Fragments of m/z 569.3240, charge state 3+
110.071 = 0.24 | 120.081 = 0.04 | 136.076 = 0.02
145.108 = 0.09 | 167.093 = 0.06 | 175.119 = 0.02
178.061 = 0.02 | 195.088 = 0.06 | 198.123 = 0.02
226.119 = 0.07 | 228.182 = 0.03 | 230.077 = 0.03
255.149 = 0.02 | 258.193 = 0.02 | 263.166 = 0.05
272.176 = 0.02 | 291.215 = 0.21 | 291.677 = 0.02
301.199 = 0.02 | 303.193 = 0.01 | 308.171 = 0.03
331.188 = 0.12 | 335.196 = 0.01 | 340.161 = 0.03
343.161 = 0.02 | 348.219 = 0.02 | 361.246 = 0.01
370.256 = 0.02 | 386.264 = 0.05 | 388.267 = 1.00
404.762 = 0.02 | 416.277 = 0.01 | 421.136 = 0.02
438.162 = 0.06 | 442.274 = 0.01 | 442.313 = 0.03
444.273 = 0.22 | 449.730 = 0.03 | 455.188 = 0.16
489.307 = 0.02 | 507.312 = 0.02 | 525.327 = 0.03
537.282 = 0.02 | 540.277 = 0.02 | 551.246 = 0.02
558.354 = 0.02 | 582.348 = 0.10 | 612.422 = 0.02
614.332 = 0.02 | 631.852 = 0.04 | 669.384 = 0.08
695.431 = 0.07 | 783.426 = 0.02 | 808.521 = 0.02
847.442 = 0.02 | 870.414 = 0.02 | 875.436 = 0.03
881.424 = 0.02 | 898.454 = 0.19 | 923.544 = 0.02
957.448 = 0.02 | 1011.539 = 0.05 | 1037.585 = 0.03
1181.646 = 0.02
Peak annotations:
y1 +K(itraq4)	291.215
y2 +P	388.267
y3 +H	525.327
y3^2	263.166
y4 +G	582.348
y4^2	291.677
y5 +L	695.431
y5^2	348.219
y6 +L	808.521
y6^2	404.762
y7 +D	923.544
y8 +N	1037.585
y10^2 +PQ	631.852
b1 +(itraq4)-W	331.188
b2 +L	444.273
b4 +PQ	669.384
b5 +N	783.426
b6 +D	898.454
b7 +L	1011.539
b9 +LG	1181.646
y2-H2O	370.256
y3-H2O	507.312
b6-NH3	881.424
a1	303.193
a2	416.277
int(GH-CO)	167.093
int(GH)	195.088
int(PQ-CO)	198.123
int(PQ)	226.119
int(ND)	230.077
int(LGH)	308.171
int(PQN)	340.161
int(NDL)	343.161
int(PQND)	455.188
Imm-H	110.071
whole tag	145.108
Assignment: (itraq4)-WLPQNDLLGHPK(itraq4) (high)
Precursor error: -3.1 ppm | Bond coverage: 10 of 11 | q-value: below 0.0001

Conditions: Sample species: Mus musculus. The sample: material: sperm; itraq mix: Cmtm4 knockout and wild type. Digestion enzyme: trypsin. The mass spectrometer was Q Exactive.